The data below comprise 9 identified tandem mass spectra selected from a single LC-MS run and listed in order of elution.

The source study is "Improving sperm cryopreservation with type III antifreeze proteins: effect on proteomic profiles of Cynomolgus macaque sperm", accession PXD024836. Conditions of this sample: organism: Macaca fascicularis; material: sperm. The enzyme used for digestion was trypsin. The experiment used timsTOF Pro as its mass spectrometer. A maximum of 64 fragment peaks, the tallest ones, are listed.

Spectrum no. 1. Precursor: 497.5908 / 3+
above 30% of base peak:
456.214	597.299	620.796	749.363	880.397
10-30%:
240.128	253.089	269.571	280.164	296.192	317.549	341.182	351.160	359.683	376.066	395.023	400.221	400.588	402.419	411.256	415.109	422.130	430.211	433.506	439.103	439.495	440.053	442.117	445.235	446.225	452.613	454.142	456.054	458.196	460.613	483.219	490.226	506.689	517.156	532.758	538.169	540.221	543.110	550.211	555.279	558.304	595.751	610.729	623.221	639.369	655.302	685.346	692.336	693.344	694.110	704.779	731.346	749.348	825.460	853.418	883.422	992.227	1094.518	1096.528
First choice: SPIVTIMGHVDHGK
Match probability: 90%
PTMs: none
Error: -13.8 ppm
Order not fixed by the main ion series: S1-I3, T5-I6, D11-K14
Interpreted peaks:
456.21,y4
555.28,y5
692.34,y6
749.36,y7
880.40,y8
1094.52,y10
597.30,y11++
731.35,y7-H2O
280.16,b3-H2O
411.26,internal PIVT

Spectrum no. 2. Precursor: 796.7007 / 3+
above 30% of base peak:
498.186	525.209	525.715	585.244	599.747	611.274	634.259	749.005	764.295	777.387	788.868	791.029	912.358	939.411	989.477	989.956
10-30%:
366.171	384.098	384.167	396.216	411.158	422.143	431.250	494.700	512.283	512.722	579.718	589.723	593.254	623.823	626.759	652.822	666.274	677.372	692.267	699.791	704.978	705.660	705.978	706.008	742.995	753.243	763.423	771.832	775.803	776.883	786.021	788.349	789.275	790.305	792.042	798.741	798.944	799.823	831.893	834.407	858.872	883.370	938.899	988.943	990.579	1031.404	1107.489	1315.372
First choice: GSEHSLDGEHFAMEVHIVHEK
Match probability: 99%
PTMs: none
Error: -6.8 ppm
Order not fixed by the main ion series: G1-E3, G8-E9, F11-A12, V15-I17, V18-K21
Interpreted peaks:
512.28,y4
431.25,y7++
831.89,y14++
989.48,y17++
705.66,y18+++
411.16,b4
498.19,b5
611.27,b6
912.36,b9
525.21,b10++
634.26,b12++
699.79,b13++
764.30,b14++
938.90,b17++
593.25,b6-H2O
1031.40,b10-H2O
791.03,p-NH3+++
366.17,internal EVH

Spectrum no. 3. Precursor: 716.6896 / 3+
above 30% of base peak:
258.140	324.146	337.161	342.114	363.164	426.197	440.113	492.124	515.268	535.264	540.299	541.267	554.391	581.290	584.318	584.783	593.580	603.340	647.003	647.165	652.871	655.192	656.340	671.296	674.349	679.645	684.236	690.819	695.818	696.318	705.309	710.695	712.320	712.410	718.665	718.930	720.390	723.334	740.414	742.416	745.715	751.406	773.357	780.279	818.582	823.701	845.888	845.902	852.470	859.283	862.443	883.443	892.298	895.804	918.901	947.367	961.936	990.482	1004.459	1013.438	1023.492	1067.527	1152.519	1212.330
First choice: RNPFPKPDESETFIDSIR
Match probability: 90%
PTMs: none
Error: -8.3 ppm
Order not fixed by the main ion series: R1-F4, P5-K6, P7-E9, E11-F13, I14-R18
Interpreted peaks:
603.34,y5
1067.53,y9
515.27,b4
258.14,b4++
740.41,b6
541.27,b9++
584.78,b10++
773.36,b13++
695.82,y12-H2O++
696.32,y12-NH3++
690.82,b12-H2O++
710.70,p-H2O+++

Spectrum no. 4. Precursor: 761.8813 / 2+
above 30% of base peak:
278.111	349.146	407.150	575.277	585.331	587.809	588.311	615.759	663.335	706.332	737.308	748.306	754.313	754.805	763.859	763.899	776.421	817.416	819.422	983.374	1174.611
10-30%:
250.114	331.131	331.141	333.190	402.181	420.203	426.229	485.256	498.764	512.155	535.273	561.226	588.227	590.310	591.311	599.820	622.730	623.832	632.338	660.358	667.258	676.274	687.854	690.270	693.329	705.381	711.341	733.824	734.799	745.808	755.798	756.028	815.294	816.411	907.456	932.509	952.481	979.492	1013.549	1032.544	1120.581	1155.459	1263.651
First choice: NYAPVAMLQSATTR
Match probability: 90%
PTMs: none
Error: -8.5 ppm
Order not fixed by the main ion series: N1-Y2, P4-A6, S10-R14
Interpreted peaks:
535.27,y5
663.34,y6
776.42,y7
907.46,y8
1174.61,y11
587.81,y11++
278.11,b2
349.15,b3
250.11,a2
588.31,y11++ M+1
Likely interfering peptide: MQAASTLIDGLSGEK, charge 2, m/z 760.88; its peaks: b3 331.14, y4 420.20, y6 590.31, y10 1032.54

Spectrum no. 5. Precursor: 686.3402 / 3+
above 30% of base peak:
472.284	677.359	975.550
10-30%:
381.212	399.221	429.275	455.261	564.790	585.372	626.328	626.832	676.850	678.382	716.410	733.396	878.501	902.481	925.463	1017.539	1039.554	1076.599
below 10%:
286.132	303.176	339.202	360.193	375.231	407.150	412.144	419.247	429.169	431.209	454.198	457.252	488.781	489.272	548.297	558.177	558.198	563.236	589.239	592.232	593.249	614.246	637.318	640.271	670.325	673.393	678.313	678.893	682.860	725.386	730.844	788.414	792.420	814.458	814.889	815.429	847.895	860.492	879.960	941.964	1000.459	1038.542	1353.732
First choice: ANDQYLTAAAIHNLDEAVK
Match probability: 90%
PTMs: none
Error: -11.5 ppm
Order not fixed by the main ion series: A1-Q4, N13-K19
Interpreted peaks:
788.41,y7
925.46,y8
1038.54,y9
626.33,y12++
676.85,y13++
733.40,y14++
429.17,b4
592.23,b5
412.14,b4-NH3

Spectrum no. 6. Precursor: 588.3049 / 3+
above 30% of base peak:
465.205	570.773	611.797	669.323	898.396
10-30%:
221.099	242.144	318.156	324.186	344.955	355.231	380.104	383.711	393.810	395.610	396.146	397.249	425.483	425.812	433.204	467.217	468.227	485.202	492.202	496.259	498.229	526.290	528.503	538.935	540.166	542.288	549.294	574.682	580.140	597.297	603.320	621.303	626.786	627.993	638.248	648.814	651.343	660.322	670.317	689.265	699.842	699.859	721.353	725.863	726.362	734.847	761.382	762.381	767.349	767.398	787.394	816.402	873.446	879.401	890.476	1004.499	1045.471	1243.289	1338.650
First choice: IQAIPTHETVMTFFK
Match probability: 90%
PTMs: none
Error: -11.1 ppm
Order not fixed by the main ion series: I1-Q2, P5-E8, V10-M11, T12-K15
Interpreted peaks:
542.29,y4
873.45,y7
669.32,y11++
725.86,y12++
761.38,y13++
242.14,b2
890.48,b8
496.26,b9++
611.80,y10-H2O++
660.32,y11-H2O++
816.40,y14-H2O++
726.36,b13-H2O++
433.20,internal TVMT
465.21,internal PTHE
467.22,internal HETV

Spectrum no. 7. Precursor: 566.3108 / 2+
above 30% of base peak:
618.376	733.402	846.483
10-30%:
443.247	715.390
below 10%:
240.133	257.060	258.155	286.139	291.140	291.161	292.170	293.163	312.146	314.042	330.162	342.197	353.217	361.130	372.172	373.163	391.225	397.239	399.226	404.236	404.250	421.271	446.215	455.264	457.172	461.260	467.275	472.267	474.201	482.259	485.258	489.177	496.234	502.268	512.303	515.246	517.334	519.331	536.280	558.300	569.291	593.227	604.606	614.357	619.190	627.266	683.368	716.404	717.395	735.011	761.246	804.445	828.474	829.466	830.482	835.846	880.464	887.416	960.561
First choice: GDIIDTLLGSK
Match probability: 99%
PTMs: none
Error: -9.9 ppm
Order not fixed by the main ion series: G1-I3, G9-K11
Interpreted peaks:
291.16,y3
404.25,y4
517.33,y5
618.38,y6
733.40,y7
846.48,y8
286.14,b3
399.23,b4
715.39,y7-H2O
828.47,y8-H2O
829.47,y8-NH3
496.23,b5-H2O
880.46,b9-H2O
330.16,internal IDT
443.25,internal IIDT

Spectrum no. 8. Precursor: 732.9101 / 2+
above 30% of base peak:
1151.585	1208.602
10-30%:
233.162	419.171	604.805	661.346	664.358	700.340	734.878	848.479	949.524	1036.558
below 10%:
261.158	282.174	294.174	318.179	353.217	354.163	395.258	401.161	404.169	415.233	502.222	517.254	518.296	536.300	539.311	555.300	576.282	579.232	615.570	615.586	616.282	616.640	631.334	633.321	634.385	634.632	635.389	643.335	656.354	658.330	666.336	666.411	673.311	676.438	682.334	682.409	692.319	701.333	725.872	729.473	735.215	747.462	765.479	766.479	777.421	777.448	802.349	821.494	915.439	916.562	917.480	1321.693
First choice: LLPALASVPALPSES
Match probability: 90%
PTMs: none
Error: -12.2 ppm
Order not fixed by the main ion series: L1-A4, L5-S7, P9-L11, P12-S15
Interpreted peaks:
419.17,y4
700.34,y7
395.26,b4
666.41,b7
765.48,b8
401.16,y4-H2O
682.33,y7-H2O
747.46,b8-H2O

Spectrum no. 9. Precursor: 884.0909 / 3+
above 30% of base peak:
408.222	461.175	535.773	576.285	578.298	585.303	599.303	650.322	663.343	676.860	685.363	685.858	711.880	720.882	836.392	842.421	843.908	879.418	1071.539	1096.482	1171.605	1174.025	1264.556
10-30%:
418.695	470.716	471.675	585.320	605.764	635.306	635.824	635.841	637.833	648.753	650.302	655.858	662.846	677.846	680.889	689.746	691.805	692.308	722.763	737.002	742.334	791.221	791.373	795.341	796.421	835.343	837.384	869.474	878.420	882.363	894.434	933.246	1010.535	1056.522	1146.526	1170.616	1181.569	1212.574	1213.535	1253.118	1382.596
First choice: LRDDTENLLVVTANEMWNQFNK
Match probability: 90%
PTMs: none
Error: -13.1 ppm
Order not fixed by the main ion series: L1-L9, N18-Q19, F20-K22
Interpreted peaks:
408.22,y3
650.32,y5
836.39,y6
418.70,y6++
1096.48,y8
605.76,y9++
1382.60,y11
691.81,y11++
535.77,b9++
585.30,b10++
685.36,b12++
720.88,b13++
842.42,b15++
470.72,b8-NH3++
676.86,b12-NH3++
711.88,b13-H2O++
878.42,p-NH3+++
685.86,b12++ M+1
692.31,y11++ M+1